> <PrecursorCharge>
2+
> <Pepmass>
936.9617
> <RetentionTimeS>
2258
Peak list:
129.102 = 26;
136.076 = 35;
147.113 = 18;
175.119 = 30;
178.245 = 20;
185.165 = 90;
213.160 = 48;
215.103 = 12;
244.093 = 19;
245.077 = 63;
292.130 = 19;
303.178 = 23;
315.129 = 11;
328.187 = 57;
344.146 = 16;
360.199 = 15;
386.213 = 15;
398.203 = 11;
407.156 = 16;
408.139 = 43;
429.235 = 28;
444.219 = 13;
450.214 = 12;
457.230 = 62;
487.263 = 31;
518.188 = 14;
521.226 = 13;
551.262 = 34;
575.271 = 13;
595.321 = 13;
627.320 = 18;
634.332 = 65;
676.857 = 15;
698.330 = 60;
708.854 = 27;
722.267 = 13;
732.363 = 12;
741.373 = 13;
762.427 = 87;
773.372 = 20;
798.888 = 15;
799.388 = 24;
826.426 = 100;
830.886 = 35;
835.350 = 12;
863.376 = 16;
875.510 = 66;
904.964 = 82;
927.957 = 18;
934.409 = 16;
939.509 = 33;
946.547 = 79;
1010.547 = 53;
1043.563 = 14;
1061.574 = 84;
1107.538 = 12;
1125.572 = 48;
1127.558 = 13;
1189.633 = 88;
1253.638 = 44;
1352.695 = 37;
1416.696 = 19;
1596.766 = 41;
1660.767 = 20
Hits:
#1 LVDEYQDAIKFTM[Oxidation]QR (prob. 0.99)
Molecular formula: C82H129N21O27S | Precursor error: +0.1 ppm | Matched intensity: 90% | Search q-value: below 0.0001
Annotated peaks:
ion	m/z
y6	826.426
a2	185.165
y10-CH4SO	1189.633
y6-CH4SO	762.427
y9-CH4SO	1061.574
prec-CH4SO^2	904.964
y8-CH4SO	946.547
y7-CH4SO	875.510
y5-CH4SO	634.332
DE internal	245.077
b4	457.230
y5	698.330
b3	328.187
y8	1010.547
b2	213.160
y9	1125.572
y10	1253.638
DEY internal	408.139
y13-CH4SO	1596.766
y11-CH4SO	1352.695
y13^2	830.886
immonium Y	136.076
y4	551.262
y7	939.509
y4-CH4SO	487.263
y1	175.119
a4	429.235
y11^2	708.854
y13-CH4SO^2 13C	799.388
y2	303.178
y13	1660.767
y12^2	773.372
y11	1416.696
QD internal	244.093
YQ internal	292.130
y10^2	627.320
prec-H2O^2	927.957
YQD internal	407.156
b8	934.409
b7	863.376
VDE internal	344.146
y11-CH4SO^2	676.857
y3-CH4SO	386.213
y13-CH4SO^2	798.888
y10-CH4SO^2	595.321
y12-CH4SO^2	741.373
VD internal	215.103
y3	450.214
QDA internal	315.129

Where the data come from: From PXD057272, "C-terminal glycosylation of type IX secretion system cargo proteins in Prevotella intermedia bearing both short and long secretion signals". Biological source: Prevotella intermedia ATCC 25611 = DSM 20706. Sample details: strain: ATCC 25611; medium: brain-heart infusion and tryptic soy broth with hemin, vitamin K and cysteine; time: 24 h growth. Enzymatic digestion was performed using trypsin. The spectra were recorded on Orbitrap Fusion Lumos.